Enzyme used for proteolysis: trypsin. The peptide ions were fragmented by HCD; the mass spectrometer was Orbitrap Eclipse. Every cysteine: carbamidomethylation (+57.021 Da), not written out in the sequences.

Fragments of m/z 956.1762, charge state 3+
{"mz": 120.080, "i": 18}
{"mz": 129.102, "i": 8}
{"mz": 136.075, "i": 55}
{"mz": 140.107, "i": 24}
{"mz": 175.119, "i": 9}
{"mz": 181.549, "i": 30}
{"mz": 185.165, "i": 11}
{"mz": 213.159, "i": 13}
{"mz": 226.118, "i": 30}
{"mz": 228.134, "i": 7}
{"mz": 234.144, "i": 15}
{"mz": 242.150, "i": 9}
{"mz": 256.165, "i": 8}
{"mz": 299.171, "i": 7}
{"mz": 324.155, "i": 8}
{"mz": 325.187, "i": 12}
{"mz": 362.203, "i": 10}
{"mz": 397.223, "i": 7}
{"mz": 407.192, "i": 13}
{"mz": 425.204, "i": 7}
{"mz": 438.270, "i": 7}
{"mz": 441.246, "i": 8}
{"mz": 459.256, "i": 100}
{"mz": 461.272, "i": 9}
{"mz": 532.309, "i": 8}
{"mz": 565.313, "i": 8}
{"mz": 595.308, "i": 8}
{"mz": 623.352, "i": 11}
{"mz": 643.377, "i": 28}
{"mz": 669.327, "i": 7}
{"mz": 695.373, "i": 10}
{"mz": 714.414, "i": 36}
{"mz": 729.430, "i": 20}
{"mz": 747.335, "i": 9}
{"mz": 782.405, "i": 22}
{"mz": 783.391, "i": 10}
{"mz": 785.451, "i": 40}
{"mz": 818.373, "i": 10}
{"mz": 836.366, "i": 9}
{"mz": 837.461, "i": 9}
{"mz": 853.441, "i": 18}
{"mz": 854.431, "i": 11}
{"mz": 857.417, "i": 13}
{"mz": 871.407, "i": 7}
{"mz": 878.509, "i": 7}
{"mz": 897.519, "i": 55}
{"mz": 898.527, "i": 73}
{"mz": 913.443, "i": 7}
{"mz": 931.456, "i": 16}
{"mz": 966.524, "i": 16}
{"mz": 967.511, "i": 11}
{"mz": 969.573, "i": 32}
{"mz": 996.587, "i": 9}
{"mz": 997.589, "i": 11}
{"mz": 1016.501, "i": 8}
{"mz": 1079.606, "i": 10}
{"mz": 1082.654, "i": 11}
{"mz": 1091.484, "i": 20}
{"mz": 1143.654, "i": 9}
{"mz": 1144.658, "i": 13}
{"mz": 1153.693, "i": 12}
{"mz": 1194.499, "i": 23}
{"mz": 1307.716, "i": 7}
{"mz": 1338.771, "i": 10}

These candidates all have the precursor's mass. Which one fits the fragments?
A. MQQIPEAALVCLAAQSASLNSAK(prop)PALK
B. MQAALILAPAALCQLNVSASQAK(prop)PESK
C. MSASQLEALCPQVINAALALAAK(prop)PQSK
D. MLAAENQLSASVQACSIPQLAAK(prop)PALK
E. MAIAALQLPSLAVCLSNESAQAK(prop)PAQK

C (MSASQLEALCPQVINAALALAAK(prop)PQSK). Matched b and y ions stand at 1 for A, 1 for B, 15 for C, 0 for D and 1 for E.

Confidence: strong
Interpreted peaks:
y1-H2O	129.102
int. VI-CO	185.165
int. VI	213.159
int. PQ	226.118
int. QV	228.134
y2	234.144
int. QL	242.150
int. AK(prop)	256.165
int. INA	299.171
int. PQV	325.187
y3	362.203
int. PQVI	438.270
y4-H2O	441.246
y4	459.256
int. PQVINA	623.352
y5	643.377
y6	714.414
b7	747.335
y7	785.451
b8	818.373
y8	898.527
b9-H2O	913.443
b9	931.456
y9	969.573
y10	1082.654
b10	1091.484
y11	1153.693
y13	1338.771